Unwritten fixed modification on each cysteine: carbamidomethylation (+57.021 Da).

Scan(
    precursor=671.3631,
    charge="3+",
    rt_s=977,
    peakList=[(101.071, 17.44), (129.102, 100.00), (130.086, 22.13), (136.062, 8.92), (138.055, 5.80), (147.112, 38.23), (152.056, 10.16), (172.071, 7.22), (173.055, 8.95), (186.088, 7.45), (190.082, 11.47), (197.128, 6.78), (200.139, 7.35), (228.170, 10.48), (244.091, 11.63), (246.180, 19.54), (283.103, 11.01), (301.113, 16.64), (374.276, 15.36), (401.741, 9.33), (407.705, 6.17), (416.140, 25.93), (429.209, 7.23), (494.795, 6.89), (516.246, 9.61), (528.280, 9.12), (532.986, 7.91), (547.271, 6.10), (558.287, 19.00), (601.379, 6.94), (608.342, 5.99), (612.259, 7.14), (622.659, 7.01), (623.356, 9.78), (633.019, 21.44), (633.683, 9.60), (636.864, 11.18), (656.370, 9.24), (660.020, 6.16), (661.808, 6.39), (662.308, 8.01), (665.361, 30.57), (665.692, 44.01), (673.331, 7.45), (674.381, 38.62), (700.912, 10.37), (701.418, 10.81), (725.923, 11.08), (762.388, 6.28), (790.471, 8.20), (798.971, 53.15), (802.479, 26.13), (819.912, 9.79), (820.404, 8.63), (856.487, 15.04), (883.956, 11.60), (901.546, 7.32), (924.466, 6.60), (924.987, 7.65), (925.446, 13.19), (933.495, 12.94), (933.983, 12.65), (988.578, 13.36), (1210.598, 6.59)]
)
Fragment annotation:
147.112	y1 +K
246.180	y2 +V
374.276	y3 +K
674.381	y6 +GQD
802.479	y7 +K
401.741	y7^2
901.546	y8 +V
988.578	y9 +S
494.795	y9^2
636.864	y12^2 +GQV
700.912	y13^2 +K
798.971	y15^2 +PV
856.487	y16^2 +D
633.019	y18^3 +GQ
173.055	b2 +N[Deamidated]G
301.113	b3 +Q
416.140	b4 +D
612.259	b6 +PV
925.446	b9 +KGQ
1210.598	b12 +VSV
762.388	b15^2 +KGQ
819.912	b16^2 +D
883.956	b17^2 +K
933.495	b18^2 +V
129.102	y1-H2O
130.086	y1-NH3
228.170	y2-H2O
656.370	y6-H2O
790.471	y15-NH3^2
283.103	b3-H2O
547.271	b11-H2O^2
924.987	b18-NH3^2
665.361	p-H2O^3
665.692	p-NH3^3
186.088	internal GQ
197.128	internal PV
244.091	internal QD
429.209	internal KGQD
101.071	imm Q
701.418	y13^2 13C
Potential peptides:
#1 N[Deamidated]GQDPVKGQVSVKGQDKVK (confidence 95%)
PTMs: deamidation on N1
Theoretical neutral mass: 2011.0698 Da
Error: -1.2 ppm
Matched intensity: 77%
Protein: Elafin (PI3, P19957)
Precursor neutral mass: 2011.067 Da

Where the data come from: The sample comes from Homo sapiens. Peptides were fragmented with HCD.